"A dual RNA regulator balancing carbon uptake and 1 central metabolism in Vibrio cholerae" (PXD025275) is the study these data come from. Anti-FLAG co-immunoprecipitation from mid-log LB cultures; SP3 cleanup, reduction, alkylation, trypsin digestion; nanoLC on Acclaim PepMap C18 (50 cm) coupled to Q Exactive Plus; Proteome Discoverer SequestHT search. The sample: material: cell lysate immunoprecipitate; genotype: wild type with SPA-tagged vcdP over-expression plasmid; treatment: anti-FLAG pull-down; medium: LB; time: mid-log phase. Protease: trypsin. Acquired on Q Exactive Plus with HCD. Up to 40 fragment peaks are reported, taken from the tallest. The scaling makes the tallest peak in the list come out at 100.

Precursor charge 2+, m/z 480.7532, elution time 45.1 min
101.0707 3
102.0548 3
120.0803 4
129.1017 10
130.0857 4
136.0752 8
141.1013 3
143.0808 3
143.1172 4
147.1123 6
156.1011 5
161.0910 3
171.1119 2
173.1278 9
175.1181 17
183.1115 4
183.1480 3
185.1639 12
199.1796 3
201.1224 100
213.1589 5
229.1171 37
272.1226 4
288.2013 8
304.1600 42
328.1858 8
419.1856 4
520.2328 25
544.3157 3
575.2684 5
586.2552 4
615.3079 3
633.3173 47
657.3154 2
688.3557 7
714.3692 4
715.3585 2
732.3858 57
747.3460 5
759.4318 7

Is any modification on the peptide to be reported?
No.

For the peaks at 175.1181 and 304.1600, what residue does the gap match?
The distance between the peaks is 129.0419, which fits the residue mass of glutamate (E), 129.0426.

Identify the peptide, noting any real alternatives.
DIVLTDER
Chance of being right: 99%
Could also be: none

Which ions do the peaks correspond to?
102.0548 [E immonium], 175.1181 [y(1)], 185.1639 [int(IV-CO)], 201.1224 [a(2)], 213.1589 [int(IV)], 229.1171 [b(2)], 304.1600 [y(2)], 328.1858 [b(3)], 419.1856 [y(3)], 520.2328 [y(4)], 615.3079 [y(5)-H2O], 633.3173 [y(5)], 714.3692 [y(6)-H2O], 715.3585 [y(6)-NH3], 732.3858 [y(6)]

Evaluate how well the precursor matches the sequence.
The theoretical value, m/z 480.7535, yields a relative error of -0.5 ppm.